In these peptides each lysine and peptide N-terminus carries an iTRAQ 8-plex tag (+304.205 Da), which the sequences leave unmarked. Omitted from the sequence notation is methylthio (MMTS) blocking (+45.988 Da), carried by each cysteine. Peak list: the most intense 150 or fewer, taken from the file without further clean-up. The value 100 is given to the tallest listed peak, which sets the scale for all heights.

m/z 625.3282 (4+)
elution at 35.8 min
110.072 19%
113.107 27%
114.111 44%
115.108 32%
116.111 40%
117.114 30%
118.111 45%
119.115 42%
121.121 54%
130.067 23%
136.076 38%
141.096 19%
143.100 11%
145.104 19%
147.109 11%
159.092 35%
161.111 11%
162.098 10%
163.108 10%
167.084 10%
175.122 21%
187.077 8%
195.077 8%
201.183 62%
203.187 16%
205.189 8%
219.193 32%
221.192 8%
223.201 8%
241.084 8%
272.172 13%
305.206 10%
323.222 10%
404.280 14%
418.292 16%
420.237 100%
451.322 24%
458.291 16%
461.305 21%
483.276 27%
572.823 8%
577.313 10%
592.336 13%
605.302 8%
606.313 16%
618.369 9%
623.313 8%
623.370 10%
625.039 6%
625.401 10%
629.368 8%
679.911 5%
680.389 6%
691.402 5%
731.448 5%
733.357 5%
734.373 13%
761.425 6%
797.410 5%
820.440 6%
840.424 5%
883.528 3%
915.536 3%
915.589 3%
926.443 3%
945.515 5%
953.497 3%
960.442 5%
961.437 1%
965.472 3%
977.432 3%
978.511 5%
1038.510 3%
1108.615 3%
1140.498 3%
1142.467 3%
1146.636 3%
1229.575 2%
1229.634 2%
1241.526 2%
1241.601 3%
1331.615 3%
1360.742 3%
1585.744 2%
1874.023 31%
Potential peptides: {"DWQEGGYTINDKPNPR": "99%"}
Chemical formula: C96[13C]14H168N30[15N]2O34; Precursor error: +1.0 ppm; Bond coverage: 10 of 15; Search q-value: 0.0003; Taxon: Homo sapiens; Neutral mass: 2497.284 Da
Peak identities: 113.107 = tag reporter, 114.111 = tag reporter, 115.108 = tag reporter, 116.111 = tag reporter, 117.114 = tag reporter, 118.111 = tag reporter, 119.115 = tag reporter, 121.121 = tag reporter, 136.076 = imm(Y), 159.092 = imm(W), 175.122 = y1+, 272.172 = y2+, 420.237 = b1+, 458.291 = y5++, 483.276 = y4+, 572.823 = y7++, 606.313 = b2+, 629.368 = y8++, 734.373 = b3+, 761.425 = y10++, 915.589 = y5+, 960.442 = b6-NH3+, 961.437 = b6-NH3+ iso1, 1241.601 = b8+

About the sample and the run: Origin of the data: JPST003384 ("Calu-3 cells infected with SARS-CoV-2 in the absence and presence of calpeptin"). The material is from Homo sapiens. Experimental condition: strain: Calu-3; material: cells. Enzyme: trypsin. Mass spectrometer used: TripleTOF 5600.